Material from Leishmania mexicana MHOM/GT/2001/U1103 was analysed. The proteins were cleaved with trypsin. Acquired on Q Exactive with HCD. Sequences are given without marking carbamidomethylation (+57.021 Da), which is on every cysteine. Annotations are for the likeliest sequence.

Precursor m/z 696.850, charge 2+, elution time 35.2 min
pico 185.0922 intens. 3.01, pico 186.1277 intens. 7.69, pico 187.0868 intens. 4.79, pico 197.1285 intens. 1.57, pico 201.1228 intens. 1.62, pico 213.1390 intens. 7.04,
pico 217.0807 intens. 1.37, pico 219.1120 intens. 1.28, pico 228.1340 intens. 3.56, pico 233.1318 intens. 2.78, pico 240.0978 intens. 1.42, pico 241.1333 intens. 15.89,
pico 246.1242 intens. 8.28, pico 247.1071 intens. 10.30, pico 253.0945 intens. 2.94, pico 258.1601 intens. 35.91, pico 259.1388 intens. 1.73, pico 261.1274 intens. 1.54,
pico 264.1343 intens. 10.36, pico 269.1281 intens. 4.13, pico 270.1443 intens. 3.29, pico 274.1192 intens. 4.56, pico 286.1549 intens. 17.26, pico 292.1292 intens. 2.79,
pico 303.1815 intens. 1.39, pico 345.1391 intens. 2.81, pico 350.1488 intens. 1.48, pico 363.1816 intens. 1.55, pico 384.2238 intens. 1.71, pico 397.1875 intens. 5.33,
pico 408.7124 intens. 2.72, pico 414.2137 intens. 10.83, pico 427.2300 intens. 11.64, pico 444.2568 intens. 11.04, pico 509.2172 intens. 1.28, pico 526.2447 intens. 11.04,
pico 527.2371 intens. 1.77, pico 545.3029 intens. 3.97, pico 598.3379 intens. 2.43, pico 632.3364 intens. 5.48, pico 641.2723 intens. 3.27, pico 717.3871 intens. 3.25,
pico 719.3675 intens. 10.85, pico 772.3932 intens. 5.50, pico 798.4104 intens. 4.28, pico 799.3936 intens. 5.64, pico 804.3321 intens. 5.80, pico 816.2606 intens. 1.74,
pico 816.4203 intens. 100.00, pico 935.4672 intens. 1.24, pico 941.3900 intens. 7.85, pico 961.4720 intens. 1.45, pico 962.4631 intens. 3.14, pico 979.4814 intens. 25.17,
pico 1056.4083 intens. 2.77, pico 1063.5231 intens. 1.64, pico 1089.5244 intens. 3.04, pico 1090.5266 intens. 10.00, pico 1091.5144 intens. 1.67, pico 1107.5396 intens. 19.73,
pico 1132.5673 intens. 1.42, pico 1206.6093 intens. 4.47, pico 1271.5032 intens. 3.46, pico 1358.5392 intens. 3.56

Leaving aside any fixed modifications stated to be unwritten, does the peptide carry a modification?
No modification to report.

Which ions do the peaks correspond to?
444.2568 [y4], 545.3029 [y5], 632.3364 [y6], 719.3675 [y7], 816.4203 [y8], 408.7124 [y8^2], 979.4814 [y9], 1107.5396 [y10], 1206.6093 [y11], 286.1549 [b2], 414.2137 [b3], 259.1388 [y2-NH3], 427.2300 [y4-NH3], 798.4104 [y8-H2O], 799.3936 [y8-NH3], 961.4720 [y9-H2O], 962.4631 [y9-NH3], 1089.5244 [y10-H2O], 397.1875 [b3-NH3], 258.1601 [a2], 185.0922 [internal PS], 228.1340 [internal VQ], 264.1343 [internal QY-CO], 270.1443 [internal TPA], 292.1292 [internal QY]

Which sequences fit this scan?
WVQYPSSTPATR
Chance of being right: 0.99

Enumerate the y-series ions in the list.
y4, y5, y6, y7, y8, y9, y10 and y11.

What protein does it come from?
Dynein arm light chain (LMXM_24_0840, E9AWS5), residues 63 to 74.

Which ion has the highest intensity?
The ion y8 gives the peak at m/z 816.4203; it corresponds to the last 8 residues (PSSTPATR), charge 1+.

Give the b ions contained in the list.
b2 and b3.